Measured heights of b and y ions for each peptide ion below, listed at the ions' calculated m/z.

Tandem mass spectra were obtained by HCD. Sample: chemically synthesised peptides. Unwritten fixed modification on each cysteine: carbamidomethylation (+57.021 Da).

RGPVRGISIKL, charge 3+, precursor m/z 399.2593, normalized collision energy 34
132.10	28	y1
214.13	4	b2
260.20	10	y2
283.68	7	b5++
312.19	6	b6++
368.73	8	b7++
410.25	6	b4
412.25	100	b8++
468.79	23	b9++
532.84	39	b10++
823.49	3	b8

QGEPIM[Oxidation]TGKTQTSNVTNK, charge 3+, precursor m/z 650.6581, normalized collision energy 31
131.08	3	y2++
147.11	23	y1
186.09	22	b2
261.16	18	y2
315.13	40	b3
362.20	32	y3
525.27	5	b5
560.80	4	y10++
575.31	7	y5
589.31	18	y11++
639.84	28	y12++
662.35	22	y6
713.35	61	y13++
763.39	37	y7
769.90	23	y14++
818.42	100	y15++
882.94	14	y16++
891.45	25	y8
902.43	6	b17++
992.50	25	y9

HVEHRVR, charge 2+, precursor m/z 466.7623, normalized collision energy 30
175.12	99	y1
237.13	98	b2
274.19	10	y2
284.18	25	y4++
366.18	47	b3
398.23	59	y6++
430.29	9	y3
567.35	61	y4
659.34	13	b5
696.39	100	y5
795.46	35	y6

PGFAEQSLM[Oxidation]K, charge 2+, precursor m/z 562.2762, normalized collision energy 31
147.11	38	y1
155.08	100	b2
294.15	30	y2
302.15	52	b3
373.19	22	b4
407.23	10	y3
485.24	5	y8++
494.26	22	y4
502.23	15	b5
622.32	20	y5
630.29	10	b6
717.32	10	b7
751.37	35	y6
822.40	50	y7
830.40	10	b8
969.47	30	y8
1026.49	70	y9

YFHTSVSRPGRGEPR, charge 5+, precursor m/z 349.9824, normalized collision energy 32
175.12	28	y1
224.60	1	b3++
256.81	3	y7+++
272.17	80	y2
336.18	3	y6++
337.85	25	y9+++
370.88	13	y10+++
384.71	23	y7++
399.89	24	y11+++
433.57	100	y12+++
458.24	7	y4
479.26	14	y13+++
492.24	2	b13+++
506.28	4	y9++
555.81	3	y10++
599.33	6	y11++
649.85	5	y12++

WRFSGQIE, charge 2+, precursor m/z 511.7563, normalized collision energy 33
148.06	35	y1
261.14	15	y2
317.66	2	b5++
343.19	3	b2
381.69	2	b6++
490.26	3	b3
577.29	3	b4
634.31	13	b5
762.37	100	b6
836.43	4	y7
875.45	12	b7

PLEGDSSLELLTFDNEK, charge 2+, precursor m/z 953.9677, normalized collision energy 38
147.11	21	y1
211.14	100	b2
276.16	19	y2
340.19	43	b3
390.20	47	y3
397.21	14	b4
505.23	49	y4
512.24	39	b5
599.27	9	b6
652.29	55	y5
686.30	7	b7
753.34	78	y6
799.38	6	b8
866.43	41	y7
928.43	22	b9
979.51	26	y8
1041.51	9	b10
1108.55	17	y9
1154.59	2	b11
1221.64	6	y10
1308.67	6	y11
1395.70	7	y12
1567.75	5	y14

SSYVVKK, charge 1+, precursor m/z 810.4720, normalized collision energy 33
147.11	8	y1
175.07	1	b2
275.21	54	y2
338.13	100	b3
374.28	35	y3
437.20	94	b4
473.34	11	y4
536.27	15	b5
636.41	6	y5
664.37	1	b6
723.44	2	y6